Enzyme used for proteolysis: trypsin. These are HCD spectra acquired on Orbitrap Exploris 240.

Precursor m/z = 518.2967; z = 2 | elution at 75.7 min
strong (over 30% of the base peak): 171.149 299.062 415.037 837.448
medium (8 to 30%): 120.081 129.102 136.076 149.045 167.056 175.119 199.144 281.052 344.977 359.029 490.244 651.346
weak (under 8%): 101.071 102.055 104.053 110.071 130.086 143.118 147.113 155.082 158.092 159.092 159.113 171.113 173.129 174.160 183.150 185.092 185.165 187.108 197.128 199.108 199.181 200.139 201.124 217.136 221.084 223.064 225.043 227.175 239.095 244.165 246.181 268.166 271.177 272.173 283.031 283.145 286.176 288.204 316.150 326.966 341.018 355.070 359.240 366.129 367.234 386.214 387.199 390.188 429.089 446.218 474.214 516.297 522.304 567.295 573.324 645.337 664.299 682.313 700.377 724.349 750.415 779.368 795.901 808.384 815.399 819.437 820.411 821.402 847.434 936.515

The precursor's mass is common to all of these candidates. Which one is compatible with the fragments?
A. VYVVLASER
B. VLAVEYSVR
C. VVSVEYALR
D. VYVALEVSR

Best fit: C
The b and y ion matches total 2 for A, 2 for B, 10 for C and 2 for D.

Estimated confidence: high, 99%
Ion assignments: 102.06 immonium E; 136.08 immonium Y; 158.09 y1-NH3; 171.15 a2; 175.12 y1; 199.14 b2; 268.17 b3-H2O; 271.18 y2-NH3; 286.18 b3; 288.20 y2; 316.15 SVE internal; 359.24 y3; 367.23 b4-H2O; 522.30 y4; 651.35 y5; 750.42 y6; 819.44 y7-H2O; 837.45 y7; 936.52 y8